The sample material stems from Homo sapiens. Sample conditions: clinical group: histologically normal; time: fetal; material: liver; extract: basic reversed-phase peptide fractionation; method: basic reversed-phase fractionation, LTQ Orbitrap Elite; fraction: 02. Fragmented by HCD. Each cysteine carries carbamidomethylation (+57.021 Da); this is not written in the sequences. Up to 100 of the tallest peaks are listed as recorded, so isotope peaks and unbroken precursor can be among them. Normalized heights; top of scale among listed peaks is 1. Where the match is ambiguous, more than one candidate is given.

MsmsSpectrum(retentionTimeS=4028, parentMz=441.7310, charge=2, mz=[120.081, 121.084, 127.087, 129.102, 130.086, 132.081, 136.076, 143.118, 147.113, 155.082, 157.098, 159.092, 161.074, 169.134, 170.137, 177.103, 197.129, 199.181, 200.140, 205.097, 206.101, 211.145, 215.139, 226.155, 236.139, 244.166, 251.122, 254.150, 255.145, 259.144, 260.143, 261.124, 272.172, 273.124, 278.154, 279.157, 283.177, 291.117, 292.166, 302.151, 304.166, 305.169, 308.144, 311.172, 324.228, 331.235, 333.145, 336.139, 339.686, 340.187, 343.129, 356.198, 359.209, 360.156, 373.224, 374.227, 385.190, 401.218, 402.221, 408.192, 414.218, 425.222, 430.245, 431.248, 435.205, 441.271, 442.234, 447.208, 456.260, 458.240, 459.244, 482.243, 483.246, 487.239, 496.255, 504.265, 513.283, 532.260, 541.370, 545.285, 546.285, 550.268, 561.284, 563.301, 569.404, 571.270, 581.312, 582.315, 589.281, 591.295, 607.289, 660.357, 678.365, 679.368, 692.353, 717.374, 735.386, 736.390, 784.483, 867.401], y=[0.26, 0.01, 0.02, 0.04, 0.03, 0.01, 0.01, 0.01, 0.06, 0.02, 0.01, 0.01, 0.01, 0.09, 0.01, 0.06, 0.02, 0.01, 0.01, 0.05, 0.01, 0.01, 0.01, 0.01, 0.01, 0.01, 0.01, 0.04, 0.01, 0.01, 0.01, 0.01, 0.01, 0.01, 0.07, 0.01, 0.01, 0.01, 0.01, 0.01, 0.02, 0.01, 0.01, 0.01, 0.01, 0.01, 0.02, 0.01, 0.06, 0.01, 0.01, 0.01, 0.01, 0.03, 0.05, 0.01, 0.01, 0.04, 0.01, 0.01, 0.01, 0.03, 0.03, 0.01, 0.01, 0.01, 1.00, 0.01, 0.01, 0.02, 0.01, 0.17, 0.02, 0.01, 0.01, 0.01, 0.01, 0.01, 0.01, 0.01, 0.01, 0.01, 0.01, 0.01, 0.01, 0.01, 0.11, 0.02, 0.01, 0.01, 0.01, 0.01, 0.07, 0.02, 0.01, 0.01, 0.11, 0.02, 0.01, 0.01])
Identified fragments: 147.113 (y1+) | 278.154 (y2+) | 425.222 (y3+) | 482.243 (y4+) | 581.312 (y5+) | 678.365 (y6+) | 339.686 (y6++) | 735.386 (y7+) | 205.097 (b2+) | 302.151 (b3+) | 401.218 (b4+) | 458.240 (b5+) | 129.102 (y1-H2O+) | 130.086 (y1-NH3+) | 260.143 (y2-H2O+) | 261.124 (y2-NH3+) | 408.192 (y3-NH3+) | 177.103 (a2+) | 373.224 (a4+) | 430.245 (a5+) | 127.087 (internal GP-CO) | 155.082 (internal GP) | 157.098 (internal VG) | 169.134 (internal PV-CO) | 197.129 (internal PV) | 254.150 (internal GPV) | 304.166 (internal VGF) | 311.172 (internal GPVG) | 336.139 (internal GFM) | 435.205 (internal VGFM) | 532.260 (internal PVGFM) | 120.081 (imm. F) | 121.084 (imm. F M+1) | 170.137 (internal PV-CO M+1) | 206.101 (b2+ M+1) | 279.157 (y2+ M+1) | 305.169 (internal VGF M+1) | 340.187 (y6++ M+1) | 374.227 (a4+ M+1) | 402.221 (b4+ M+1) | 431.248 (a5+ M+1) | 459.244 (b5+ M+1) | 483.246 (y4+ M+1) | 582.315 (y5+ M+1) | 679.368 (y6+ M+1) | 736.390 (y7+ M+1)
Proposed peptide: FGPVGFMK
Estimated confidence: confident, 99%
Mods: none
Molecular formula: C43H63N9O9S
Mass error: +0.6 ppm
Explained intensity: 55%
Measured neutral mass: 881.447 Da